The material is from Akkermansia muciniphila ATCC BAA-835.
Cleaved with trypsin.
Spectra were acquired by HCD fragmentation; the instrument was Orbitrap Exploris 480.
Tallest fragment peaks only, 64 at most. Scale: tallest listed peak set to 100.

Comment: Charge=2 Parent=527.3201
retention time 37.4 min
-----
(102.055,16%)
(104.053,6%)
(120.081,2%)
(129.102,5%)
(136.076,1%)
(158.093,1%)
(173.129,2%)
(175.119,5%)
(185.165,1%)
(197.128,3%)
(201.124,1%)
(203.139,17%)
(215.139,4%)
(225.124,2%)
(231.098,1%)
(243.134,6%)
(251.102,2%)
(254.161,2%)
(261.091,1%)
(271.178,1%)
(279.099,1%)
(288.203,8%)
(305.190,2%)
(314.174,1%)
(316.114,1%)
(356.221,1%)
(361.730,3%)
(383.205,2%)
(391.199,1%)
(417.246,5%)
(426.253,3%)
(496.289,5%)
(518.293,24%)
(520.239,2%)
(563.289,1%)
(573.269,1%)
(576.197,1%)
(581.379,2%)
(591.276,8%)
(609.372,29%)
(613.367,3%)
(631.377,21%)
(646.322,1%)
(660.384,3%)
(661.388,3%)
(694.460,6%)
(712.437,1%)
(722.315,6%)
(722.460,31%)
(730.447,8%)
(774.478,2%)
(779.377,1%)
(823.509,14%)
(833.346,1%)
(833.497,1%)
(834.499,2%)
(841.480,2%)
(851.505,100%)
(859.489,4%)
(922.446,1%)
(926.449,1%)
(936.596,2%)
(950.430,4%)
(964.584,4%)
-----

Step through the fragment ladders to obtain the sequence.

The precursor at m/z 527.3201, charge 2+, has a neutral mass of 1052.626 Da.

From a start of one proton (1.007), the b ions read from the N-terminal end:
b2 254.161: +253.154 = a gap consistent with P + R
b3 383.205: +129.044 = E
b4 496.289: +113.084 = L/I
b5 609.372: +113.083 = L/I
b6 722.460: +113.088 = L/I
b7 851.505: +129.045 = E
b8 964.584: +113.079 = L/I
Spacing between the final b ion and MH+ minus water: 71.04 = A

These singly charged ions give only part of the sequence: <gap 253.154>ELLLELA. Leu and Ile weigh the same, so both are written L.

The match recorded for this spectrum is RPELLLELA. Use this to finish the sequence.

The gap of 253.154 is RP, calculated 253.154.
Peptide mass: 1052.623 Da (calculated).

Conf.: 99%
Peaks accounted for: 102.055: imm. E, 203.139: y2, 215.139: int EL-CO, 225.124: int EL-H2O, 243.134: int EL, 254.161: b2, 305.190: b5++, 314.174: y3-H2O, 356.221: int ELL, 361.730: b6++, 383.205: b3, 417.246: b7-H2O++, 426.253: b7++, 496.289: b4, 581.379: a5, 609.372: b5, 694.460: a6, 722.460: b6, 823.509: a7, 833.497: b7-H2O, 851.505: b7, 936.596: a8, 964.584: b8